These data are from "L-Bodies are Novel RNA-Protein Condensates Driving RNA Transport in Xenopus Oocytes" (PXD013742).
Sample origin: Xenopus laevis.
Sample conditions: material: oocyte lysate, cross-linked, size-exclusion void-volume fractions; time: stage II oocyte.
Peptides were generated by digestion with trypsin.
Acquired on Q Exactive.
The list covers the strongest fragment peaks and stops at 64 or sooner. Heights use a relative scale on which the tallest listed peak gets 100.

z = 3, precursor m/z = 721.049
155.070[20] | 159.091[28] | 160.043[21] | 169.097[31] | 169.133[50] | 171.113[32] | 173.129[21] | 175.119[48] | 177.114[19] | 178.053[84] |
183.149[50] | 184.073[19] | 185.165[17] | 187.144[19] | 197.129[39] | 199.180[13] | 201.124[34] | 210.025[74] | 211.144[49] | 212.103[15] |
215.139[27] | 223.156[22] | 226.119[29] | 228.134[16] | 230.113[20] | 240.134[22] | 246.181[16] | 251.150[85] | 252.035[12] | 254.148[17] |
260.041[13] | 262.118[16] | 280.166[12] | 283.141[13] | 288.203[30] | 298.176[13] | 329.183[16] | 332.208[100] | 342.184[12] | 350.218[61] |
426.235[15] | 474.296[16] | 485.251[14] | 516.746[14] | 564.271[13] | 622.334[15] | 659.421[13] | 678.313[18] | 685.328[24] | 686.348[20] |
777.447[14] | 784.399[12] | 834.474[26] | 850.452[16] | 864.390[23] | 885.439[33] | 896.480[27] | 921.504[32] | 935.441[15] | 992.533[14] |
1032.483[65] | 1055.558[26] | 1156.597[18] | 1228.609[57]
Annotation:
- y2 +VK, 246.181
- y4 +DI, 474.296
- y7 +GFV, 777.447
- y8 +G, 834.474
- y9 +S, 921.504
- y10 +A, 992.533
- b7, 686.348
- b9 +PL, 896.480
- b3-NH3, 283.141
Proposed peptide: GNKGDITPLMAAASGGFVDIVK
Posterior probability: 90%
Chemical formula: C95H157N25O30S
Cleavages seen: 8 of 21
Neutral mass: 2160.125 Da